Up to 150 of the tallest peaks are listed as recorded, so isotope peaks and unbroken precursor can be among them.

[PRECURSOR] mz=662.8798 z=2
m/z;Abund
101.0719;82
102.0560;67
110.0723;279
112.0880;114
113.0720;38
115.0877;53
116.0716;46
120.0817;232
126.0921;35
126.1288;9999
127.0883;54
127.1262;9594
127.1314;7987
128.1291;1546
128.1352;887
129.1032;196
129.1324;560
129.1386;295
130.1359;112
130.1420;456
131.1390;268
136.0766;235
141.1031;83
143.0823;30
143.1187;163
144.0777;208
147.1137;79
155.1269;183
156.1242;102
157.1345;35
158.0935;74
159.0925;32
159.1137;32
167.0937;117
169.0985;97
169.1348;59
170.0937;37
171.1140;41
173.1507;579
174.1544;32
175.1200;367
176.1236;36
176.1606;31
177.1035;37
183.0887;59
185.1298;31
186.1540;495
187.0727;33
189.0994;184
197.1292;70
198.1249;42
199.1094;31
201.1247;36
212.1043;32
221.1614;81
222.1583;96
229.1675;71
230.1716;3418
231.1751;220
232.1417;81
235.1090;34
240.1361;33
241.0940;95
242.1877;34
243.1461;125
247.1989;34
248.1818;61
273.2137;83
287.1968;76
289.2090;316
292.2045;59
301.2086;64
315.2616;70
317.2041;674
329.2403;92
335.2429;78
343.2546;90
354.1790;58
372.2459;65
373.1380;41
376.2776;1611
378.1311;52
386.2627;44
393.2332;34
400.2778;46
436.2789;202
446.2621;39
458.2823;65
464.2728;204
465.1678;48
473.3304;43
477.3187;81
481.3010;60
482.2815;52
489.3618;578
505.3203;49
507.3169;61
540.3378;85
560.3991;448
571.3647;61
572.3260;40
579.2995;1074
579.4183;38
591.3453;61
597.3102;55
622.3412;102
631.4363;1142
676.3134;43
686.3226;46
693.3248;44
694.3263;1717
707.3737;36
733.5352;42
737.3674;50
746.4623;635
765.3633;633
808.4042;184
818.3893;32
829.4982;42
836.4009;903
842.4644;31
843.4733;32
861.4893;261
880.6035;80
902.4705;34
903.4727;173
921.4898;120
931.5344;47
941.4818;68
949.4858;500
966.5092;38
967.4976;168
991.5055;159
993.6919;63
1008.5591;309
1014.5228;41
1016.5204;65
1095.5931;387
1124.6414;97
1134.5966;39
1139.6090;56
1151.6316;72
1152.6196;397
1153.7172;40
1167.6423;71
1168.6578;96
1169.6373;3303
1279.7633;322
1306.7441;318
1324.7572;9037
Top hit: [TMT6plex]-SFDDAALK[TMT6plex]
Reliability: 0.99
Monoisotopic mass: 1323.7440 Da
Matched intensity: 81%
Bond coverage: 7 of 7
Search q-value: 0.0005
Protein match: Large ribosomal subunit protein uL1 (rplA, Q0K603)
Position in protein: 179-186
Organism: Cupriavidus necator
Stretches of unproven order: none
Peak identities: 120.0817 [imm(F)], 126.1288 [tag reporter], 127.1262 [tag reporter], 127.1314 [tag reporter], 128.1291 [tag reporter], 128.1352 [tag reporter], 129.1324 [tag reporter], 129.1386 [tag reporter], 130.1359 [tag reporter], 130.1420 [tag reporter], 131.1390 [tag reporter], 230.1716 [cleaved tag], 231.1751 [cleaved tag isotope], 289.2090 [a1], 317.2041 [b1], 373.1380 [int(DDAA)], 376.2776 [y1], 378.1311 [int(FDD)], 436.2789 [a2], 446.2621 [b2-H2O], 464.2728 [b2], 489.3618 [y2], 560.3991 [y3], 579.2995 [b3], 631.4363 [y4], 676.3134 [b4-H2O], 694.3263 [b4], 737.3674 [a5], 746.4623 [y5], 765.3633 [b5], 808.4042 [a6], 818.3893 [b6-H2O], 836.4009 [b6], 843.4733 [y6-H2O], 861.4893 [y6], 921.4898 [a7], 949.4858 [b7], 1008.5591 [y7], 1324.7572 [parent]

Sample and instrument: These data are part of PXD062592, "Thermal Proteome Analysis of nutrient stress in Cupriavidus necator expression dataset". This sample is of Cupriavidus necator H16 origin. Recorded for this sample: strain: H16; material: cells. The digesting enzyme was trypsin. Instrument of acquisition: Q Exactive. Peaks come from MaxQuant's processed lists, in which most multiply charged fragments are given as 1+.